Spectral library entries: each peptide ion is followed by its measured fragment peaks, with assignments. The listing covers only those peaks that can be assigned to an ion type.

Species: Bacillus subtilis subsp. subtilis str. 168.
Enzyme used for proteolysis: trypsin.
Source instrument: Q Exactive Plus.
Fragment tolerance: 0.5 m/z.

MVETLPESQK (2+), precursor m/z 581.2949
203.15 ... 205 = a2; 231.05 ... 274 = b2; 257.30 ... 29 = y2-H2O; 360.11 ... 135 = b3;
362.26 ... 120 = y3; 443.19 ... 84 = b4-H2O; 461.20 ... 87 = b4; 466.36 ... 108 = y8++;
556.24 ... 61 = b5-H2O; 588.35 ... 174 = y5; 701.45 ... 290 = y6; 702.54 ... 34 = y6 iso1;
782.32 ... 34 = b7-H2O; 802.37 ... 478 = y7; 803.44 ... 84 = y7 iso1; 931.51 ... 999 = y8;
932.49 ... 259 = y8 iso1; 1015.66 ... 28 = b9; 1016.47 ... 11 = b9 iso1; 1030.45 ... 27 = y9
Match confidence: 0.99